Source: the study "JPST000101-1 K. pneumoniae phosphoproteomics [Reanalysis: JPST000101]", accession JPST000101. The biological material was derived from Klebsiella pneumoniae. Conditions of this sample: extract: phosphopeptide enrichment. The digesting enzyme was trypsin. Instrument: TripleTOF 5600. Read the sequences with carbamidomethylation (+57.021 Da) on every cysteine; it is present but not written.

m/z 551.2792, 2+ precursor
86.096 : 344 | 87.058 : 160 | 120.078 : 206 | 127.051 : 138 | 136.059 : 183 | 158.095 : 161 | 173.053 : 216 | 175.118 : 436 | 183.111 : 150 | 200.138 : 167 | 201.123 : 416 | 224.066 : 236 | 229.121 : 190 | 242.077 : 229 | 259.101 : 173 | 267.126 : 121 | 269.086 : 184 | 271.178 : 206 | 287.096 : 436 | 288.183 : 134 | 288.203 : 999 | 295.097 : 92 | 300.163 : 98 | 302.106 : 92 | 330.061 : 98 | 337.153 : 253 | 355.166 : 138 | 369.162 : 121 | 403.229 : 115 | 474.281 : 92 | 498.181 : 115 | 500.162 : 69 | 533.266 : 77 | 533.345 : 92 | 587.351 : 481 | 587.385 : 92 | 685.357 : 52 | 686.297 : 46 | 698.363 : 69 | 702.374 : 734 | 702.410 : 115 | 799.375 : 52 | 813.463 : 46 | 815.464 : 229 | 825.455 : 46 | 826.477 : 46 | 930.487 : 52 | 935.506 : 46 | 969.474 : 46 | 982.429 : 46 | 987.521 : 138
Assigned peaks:
175.118 y(1)+ +R
288.203 y(2)+ +L
403.229 y(3)+ +D
587.351 y(5)+ +LA
702.374 y(6)+ +D
815.464 y(7)+ +I
930.487 y(8)+ +N(+0.98)
987.521 y(9)+ +G
287.096 b(3)+ +NGN(+0.98)
158.095 y(1)-NH3+
271.178 y(2)-NH3+
685.357 y(6)-NH3+
269.086 b(3)-H2O+
498.181 b(5)-NH3+
259.101 a(3)+
86.096 Imm-L/I
Top hit: NGN(+0.98)IDLADLR (tentative, 55%) / N(+0.98)GNIDLADLR (tentative, 40%)
Same sequence; the site is what is uncertain.
Species: Klebsiella pneumoniae; Precursor neutral mass: 1100.544 Da